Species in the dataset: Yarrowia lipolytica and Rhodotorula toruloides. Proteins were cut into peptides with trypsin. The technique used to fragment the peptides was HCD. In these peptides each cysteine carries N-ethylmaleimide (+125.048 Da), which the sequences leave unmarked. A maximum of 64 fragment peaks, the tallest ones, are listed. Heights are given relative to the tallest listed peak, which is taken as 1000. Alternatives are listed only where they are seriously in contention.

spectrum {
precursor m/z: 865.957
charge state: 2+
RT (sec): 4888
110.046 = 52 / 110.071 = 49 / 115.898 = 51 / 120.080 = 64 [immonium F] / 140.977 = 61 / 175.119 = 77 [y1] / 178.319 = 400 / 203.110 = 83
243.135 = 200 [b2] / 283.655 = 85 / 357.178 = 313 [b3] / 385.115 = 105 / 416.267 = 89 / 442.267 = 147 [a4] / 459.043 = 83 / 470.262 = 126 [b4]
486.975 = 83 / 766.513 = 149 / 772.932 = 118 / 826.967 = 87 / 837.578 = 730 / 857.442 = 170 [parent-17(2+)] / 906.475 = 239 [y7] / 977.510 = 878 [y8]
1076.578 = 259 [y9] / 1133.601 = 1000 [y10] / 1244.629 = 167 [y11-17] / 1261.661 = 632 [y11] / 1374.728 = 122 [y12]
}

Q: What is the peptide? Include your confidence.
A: IENLQGVANFDEILR
Estimated confidence: very high, 99%

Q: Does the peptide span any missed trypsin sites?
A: No site was missed.

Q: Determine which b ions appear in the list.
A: b2, b3 and b4.

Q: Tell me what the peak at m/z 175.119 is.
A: The signal at m/z 175.119 is annotated y1: the last residue (R), charge 1+.